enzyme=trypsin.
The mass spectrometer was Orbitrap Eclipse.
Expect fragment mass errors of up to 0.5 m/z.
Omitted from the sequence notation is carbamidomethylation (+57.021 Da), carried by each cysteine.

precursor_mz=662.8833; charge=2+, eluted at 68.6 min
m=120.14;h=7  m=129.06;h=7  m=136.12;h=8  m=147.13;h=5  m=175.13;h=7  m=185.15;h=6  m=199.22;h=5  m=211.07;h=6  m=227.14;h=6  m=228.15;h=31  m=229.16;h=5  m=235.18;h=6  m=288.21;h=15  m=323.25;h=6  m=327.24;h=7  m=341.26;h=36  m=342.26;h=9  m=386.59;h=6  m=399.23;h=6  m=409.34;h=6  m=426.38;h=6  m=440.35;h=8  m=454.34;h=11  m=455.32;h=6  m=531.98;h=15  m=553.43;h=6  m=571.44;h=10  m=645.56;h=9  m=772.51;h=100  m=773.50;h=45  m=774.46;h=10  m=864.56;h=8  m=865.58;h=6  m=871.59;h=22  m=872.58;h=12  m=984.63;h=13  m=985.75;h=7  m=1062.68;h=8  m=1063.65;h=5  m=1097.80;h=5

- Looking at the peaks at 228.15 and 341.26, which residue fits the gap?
  Observed 113.11, residue mass 113.08, matched to leucine or isoleucine (L/I).

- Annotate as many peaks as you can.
  175.13  y1+
288.21  y2+
772.51  y7+
871.59  y8+
984.63  y9+
1097.80  y10+
228.15  b2+
341.26  b3+
454.34  b4+
553.43  b5+
211.07  b2-NH3+
323.25  b3-H2O+
426.38  a4+
773.50  y7+ isotope
872.58  y8+ isotope
985.75  y9+ isotope

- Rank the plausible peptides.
  LNLLVPANSDLR
ID confidence: 99%

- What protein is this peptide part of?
  Trypsin domain-containing protein (TGME49_277850, S8GAM6), residues 598 to 609.

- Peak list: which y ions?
  y1, y2, y7, y8, y9 and y10.

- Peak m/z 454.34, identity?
  Peak m/z 454.34 -> b4+: the first 4 residues (LNLL), charge 1+.

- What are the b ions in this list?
  b2, b3, b4 and b5.